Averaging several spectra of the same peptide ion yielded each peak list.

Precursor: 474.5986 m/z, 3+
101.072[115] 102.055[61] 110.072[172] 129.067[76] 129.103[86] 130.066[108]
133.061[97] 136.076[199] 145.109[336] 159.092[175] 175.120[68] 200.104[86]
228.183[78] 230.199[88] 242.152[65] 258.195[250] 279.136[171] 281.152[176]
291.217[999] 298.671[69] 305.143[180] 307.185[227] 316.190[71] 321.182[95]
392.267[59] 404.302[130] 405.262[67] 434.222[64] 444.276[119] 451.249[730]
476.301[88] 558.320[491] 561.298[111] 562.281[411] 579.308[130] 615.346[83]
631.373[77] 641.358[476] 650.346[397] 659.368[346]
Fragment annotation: 101.072 Q immonium, 145.109 whole tag, 159.092 W immonium, 200.104 int. AQ, 230.199 a_1, 258.195 b_1, 291.217 y_1, 434.222 y_2-NH3, 444.276 b_2, 451.249 y_2, 558.320 b_3, 561.298 y_3-H2O, 562.281 y_3-NH3, 579.308 y_3, 631.373 a_4, 641.358 b_4-H2O, 650.346 y_4, 659.368 b_4
Suggested sequence: (itraq4)-LWNTLAQC(cam)K(itraq4)
Assignment confidence: confident, 99%
Mods: an iTRAQ 4-plex tag on the N-terminus, carbamidomethylation on C8 and an iTRAQ 4-plex tag on K9 | Monoisotopic mass: 1420.7740 Da | Intensity explained: 69% | Bond coverage: 8 of 8 | Order not fixed by the main ion series: none

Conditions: Sample source (organism): Plasmodium falciparum. Ions fragmented via HCD.